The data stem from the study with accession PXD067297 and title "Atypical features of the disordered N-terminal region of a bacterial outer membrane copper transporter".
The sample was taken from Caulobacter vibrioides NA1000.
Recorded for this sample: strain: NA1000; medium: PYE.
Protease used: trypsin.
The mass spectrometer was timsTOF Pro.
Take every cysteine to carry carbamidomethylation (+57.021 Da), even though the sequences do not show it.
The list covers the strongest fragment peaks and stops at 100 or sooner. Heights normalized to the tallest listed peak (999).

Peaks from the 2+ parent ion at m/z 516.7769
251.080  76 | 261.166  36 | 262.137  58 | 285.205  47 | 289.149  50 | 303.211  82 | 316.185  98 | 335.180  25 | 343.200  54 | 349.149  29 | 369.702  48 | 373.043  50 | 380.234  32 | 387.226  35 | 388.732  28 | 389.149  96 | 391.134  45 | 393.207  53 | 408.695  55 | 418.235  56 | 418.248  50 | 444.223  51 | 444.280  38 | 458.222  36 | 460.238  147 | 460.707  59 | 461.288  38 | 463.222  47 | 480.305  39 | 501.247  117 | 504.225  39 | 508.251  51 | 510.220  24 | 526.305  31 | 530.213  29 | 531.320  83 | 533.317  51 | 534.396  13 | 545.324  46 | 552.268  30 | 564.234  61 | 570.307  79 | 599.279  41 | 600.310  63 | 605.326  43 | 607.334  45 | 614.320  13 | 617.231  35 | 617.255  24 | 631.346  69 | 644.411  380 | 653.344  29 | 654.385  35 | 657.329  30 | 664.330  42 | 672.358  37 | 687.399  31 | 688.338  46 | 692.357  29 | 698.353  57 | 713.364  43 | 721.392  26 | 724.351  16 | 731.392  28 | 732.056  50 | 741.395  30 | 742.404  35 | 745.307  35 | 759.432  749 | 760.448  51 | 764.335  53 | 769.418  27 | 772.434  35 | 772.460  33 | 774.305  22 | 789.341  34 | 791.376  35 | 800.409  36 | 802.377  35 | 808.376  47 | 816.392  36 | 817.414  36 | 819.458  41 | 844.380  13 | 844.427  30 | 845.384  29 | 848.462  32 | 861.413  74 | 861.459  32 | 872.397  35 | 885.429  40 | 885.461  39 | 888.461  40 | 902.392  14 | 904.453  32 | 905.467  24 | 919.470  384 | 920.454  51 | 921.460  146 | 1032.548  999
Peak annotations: precursor = 1032.548 | y6 = 759.432 | y7 = 919.470 | y5 = 644.411 | y7(2+) = 460.238 | b3 = 389.149 | y4 = 531.320 | y2 = 303.211 | y3 = 418.235 | y2-18 = 285.205 | y6-17 = 742.404
Peptide call: LCDILDRK
Conf.: 0.99
Mods: only the fixed ones; Chemical formula: C43H77N13O14S; Theoretical neutral mass: 1031.5434 Da; Mass error: -4.0 ppm; Matched intensity: 45%; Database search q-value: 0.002; Protein: GTPase Era (era, B8H630); Protein positions: 280-287; Species: Caulobacter vibrioides; Observed mass: 1031.539 Da; Termini: one end was not made by the enzyme; Order not shown by the fragments: R7-K8